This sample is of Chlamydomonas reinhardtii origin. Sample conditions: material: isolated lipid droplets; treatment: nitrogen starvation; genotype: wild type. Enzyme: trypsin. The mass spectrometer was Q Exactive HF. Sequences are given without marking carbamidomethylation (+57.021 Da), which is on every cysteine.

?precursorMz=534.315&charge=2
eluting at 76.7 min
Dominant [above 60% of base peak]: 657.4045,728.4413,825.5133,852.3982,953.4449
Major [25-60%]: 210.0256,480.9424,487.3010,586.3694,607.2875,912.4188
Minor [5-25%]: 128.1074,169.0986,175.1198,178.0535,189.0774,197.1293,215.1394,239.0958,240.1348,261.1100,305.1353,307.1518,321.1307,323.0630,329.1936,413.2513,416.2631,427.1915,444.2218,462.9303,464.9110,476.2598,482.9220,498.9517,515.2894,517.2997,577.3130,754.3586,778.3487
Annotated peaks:
m/z 175.1198: y1
m/z 215.1394: a2
m/z 240.1348: internal-PAA
m/z 413.2513: y9++
m/z 416.2631: y4
m/z 487.3010: y5
m/z 586.3694: y6
m/z 657.4045: y7
m/z 728.4413: y8
Best match: ELPAAVAAGLR
Reliability: high
Could also be: n/a
Theoretical neutral mass: 1066.6135 Da | Bond coverage: 7 of 10 | From protein: 1-alkyl-2-acetylglycerophosphocholine esterase (CHLRE_12g505400v5, A0A2K3D2Z9) | Protein's organism: Chlamydomonas reinhardtii | Measured neutral mass: 1066.615 Da | Residues whose order the peaks leave open: E1-L2, A8-L10